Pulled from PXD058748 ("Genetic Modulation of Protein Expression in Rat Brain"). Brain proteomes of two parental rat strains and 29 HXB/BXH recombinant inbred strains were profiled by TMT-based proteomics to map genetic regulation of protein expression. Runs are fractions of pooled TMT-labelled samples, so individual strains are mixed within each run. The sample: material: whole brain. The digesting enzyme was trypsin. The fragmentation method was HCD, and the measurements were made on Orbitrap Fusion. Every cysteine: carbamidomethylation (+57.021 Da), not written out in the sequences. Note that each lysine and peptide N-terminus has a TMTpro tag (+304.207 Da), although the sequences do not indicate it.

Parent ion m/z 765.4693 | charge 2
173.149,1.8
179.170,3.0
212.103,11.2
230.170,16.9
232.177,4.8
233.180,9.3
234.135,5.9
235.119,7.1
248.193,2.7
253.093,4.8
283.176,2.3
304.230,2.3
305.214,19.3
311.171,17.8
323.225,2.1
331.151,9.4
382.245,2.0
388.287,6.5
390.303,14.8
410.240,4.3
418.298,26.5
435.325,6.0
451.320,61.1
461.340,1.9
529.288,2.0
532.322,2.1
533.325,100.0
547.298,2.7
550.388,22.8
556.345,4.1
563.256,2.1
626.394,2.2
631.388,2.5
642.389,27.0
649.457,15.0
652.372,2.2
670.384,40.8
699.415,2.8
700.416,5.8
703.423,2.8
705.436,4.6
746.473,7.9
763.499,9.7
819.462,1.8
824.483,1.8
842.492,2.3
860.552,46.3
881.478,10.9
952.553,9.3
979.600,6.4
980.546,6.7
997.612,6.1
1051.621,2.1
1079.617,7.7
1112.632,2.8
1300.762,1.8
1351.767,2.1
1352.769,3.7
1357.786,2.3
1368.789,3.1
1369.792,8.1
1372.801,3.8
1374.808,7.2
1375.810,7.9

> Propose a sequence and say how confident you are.
LDHPNVVK (0.99)

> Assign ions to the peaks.
533.325: b2, 451.320: y1, 860.552: y5, 670.384: b3, 642.389: a3, 418.298: b1, 550.388: y2, 305.214: intact tag, 311.171: internal PNV, 649.457: y3, 390.303: a1, 212.103: internal PN, 881.478: b5, 763.499: y4, 952.553: a6, 746.473: y4-NH3, 1079.617: b7, 235.119: internal HP, 980.546: b6, 997.612: y6, 253.093: internal DH, 410.240: internal PNVV, 1112.632: y7, 652.372: b3-H2O, 1051.621: a7

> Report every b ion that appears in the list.
b1, b2, b3, b5, b6 and b7.

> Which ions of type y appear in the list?
y1, y2, y3, y4, y5, y6 and y7.